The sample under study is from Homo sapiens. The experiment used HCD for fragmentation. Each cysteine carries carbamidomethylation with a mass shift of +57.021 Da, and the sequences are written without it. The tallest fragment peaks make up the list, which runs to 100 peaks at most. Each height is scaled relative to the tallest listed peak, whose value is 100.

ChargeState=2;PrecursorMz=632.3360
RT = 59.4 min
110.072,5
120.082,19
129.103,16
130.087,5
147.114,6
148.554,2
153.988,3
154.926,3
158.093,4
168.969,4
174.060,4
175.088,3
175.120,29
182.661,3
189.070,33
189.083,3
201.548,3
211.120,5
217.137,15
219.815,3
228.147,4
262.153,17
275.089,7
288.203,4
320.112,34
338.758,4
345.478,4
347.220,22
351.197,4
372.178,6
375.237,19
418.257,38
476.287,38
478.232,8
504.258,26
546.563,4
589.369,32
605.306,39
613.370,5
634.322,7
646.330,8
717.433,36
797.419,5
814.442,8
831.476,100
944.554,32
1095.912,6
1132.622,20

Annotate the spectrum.
y7 = 831.476, y4 = 476.287, y6 = 717.433, b3 = 320.112, b2 = 189.070, y5 = 589.369, y8 = 944.554, y1 = 175.120, y10 = 1132.622, y3 = 375.237, y7-NH3 = 814.442, y2 = 288.203, y1-NH3 = 158.093

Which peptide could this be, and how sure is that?
MGMINQLTSLR
Match probability: 0.99

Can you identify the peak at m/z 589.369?
The peak at m/z 589.369 is y5: the last 5 residues (LTSLR), charge 1+.

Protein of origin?
Transcription factor SOX-5 (SOX5, P35711), residues 203 to 213.

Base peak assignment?
What appears at m/z 831.476 is y7, namely the last 7 residues (NQLTSLR), charge 1+.